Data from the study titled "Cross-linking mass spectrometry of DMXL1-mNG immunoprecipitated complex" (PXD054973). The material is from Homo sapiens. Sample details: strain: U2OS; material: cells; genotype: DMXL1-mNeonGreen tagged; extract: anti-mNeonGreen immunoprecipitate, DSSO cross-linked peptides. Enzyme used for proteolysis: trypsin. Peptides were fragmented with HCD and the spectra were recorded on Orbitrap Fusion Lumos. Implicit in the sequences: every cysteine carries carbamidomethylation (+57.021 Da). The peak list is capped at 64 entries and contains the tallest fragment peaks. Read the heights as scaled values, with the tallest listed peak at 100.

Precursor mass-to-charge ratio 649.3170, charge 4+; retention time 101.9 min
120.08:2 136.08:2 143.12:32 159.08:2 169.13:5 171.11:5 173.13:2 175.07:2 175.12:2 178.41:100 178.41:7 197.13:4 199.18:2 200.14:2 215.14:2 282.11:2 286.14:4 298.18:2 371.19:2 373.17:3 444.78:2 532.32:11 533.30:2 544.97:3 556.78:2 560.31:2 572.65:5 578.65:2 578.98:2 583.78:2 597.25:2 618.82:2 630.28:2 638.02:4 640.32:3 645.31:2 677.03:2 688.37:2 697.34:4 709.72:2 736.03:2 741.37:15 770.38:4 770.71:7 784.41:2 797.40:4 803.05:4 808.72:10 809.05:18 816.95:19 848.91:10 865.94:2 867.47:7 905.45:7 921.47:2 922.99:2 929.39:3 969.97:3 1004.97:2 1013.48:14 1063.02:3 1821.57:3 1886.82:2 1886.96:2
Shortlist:
1. IDSPVSELCSLNINMHHDPFLR 0.90
Formula: C112H176N32O35S2; Calculated monoisotopic mass: 2593.2417 Da; Error: -1.1 ppm; Backbone bonds with an ion: 8 of 21; Taxon: Homo sapiens; Peptide ends: one end was not made by the enzyme; Order taken from the database: I1-C9, S10-L11, N14-M15, H17-D18, P19-L21
Fragment ions: imm. F (120.08) | y1 (175.12) | y4 (532.32) | y9^2 (583.78) | y10^2 (640.32) | y11^2 (697.34) | y6 (784.41) | y13^2 (797.40) | y7 (921.47)